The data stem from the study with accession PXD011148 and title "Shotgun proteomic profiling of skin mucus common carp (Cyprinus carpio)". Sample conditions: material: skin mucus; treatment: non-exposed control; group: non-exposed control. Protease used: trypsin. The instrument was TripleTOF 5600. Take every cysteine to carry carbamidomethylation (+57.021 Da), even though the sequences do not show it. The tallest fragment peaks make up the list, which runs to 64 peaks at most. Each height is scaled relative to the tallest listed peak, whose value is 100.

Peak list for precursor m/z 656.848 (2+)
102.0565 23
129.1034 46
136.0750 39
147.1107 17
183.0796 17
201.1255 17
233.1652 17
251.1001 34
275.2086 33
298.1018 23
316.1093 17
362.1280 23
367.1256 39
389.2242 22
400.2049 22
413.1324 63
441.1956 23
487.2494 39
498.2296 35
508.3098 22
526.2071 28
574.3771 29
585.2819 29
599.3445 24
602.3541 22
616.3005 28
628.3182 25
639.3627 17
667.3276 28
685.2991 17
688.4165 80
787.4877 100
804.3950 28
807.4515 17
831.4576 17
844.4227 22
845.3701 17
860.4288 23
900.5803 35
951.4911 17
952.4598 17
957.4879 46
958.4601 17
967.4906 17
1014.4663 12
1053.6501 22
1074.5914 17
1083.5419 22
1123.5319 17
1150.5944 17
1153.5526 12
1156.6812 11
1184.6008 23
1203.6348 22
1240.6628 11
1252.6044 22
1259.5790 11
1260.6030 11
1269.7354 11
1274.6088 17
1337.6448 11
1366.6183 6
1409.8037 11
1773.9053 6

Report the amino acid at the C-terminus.
K = lysine.

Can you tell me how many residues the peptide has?
Peptide length = 11 residues.

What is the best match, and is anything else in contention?
- (pyro)-QADDIVNWLKK (near certain)

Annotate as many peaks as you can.
y1-H2O = 129.1034, y1 = 147.1107, b2 = 183.0796, y2 = 275.2086, b3 = 298.1018, b4 = 413.1324, y8 2+ = 508.3098, b5 = 526.2071, y4 = 574.3771, y5 = 688.4165, y6 = 787.4877, y7 = 900.5803

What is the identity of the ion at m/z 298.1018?
Identity of m/z 298.1018: b3 - the first 3 residues (QAD), charge 1+.

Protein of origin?
Protein disulfide-isomerase (A0A8C2ATF1), residues 119 to 129 (other genes whose proteins hold it: 14).

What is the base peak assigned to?
The signal at m/z 787.4877 corresponds to y6, namely the last 6 residues (VNWLKK), charge 1+.